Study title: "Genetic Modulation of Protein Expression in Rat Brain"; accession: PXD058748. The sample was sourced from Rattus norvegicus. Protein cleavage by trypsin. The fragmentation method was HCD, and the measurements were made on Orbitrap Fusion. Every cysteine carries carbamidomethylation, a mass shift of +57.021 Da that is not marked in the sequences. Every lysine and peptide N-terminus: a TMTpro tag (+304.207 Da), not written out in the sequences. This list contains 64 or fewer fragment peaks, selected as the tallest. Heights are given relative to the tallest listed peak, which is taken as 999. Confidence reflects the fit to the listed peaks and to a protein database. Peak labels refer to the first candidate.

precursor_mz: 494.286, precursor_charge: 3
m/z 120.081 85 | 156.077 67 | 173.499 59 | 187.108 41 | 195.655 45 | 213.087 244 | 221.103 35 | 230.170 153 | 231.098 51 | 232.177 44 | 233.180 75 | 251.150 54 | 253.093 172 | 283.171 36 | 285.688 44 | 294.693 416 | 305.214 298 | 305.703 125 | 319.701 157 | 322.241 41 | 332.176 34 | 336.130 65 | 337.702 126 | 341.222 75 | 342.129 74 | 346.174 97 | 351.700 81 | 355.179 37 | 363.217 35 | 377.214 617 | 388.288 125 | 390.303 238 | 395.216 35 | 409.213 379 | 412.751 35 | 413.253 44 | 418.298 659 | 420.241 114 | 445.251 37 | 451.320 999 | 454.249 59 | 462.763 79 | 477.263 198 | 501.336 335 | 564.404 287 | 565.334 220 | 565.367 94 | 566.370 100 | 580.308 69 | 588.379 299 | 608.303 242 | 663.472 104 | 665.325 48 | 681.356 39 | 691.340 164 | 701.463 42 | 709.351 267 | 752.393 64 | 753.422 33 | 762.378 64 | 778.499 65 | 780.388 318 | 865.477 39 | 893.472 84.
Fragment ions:
m/z 451.320: y1 +K
m/z 588.379: y2 +H
m/z 294.693: y2^2
m/z 701.463: y3 +L
m/z 420.241: b1 +D
m/z 477.263: b2 +G
m/z 608.303: b3 +M
m/z 709.351: b4 +T
m/z 780.388: b5 +A
m/z 893.472: b6 +L
m/z 691.340: b4-H2O
m/z 762.378: b5-H2O
m/z 580.308: a3
m/z 681.356: a4
m/z 752.393: a5
m/z 865.477: a6
m/z 305.214: whole tag
Candidate peptides:
  DGMTALHK: confident
Modifications: only the fixed ones | Formula: C52[13C]14H111N13[15N]4O18S | Explained intensity: 39% | Backbone bonds with an ion: 7 of 7 | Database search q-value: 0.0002 | Neutral mass: 1479.836 Da | Order not fixed by the main ion series: none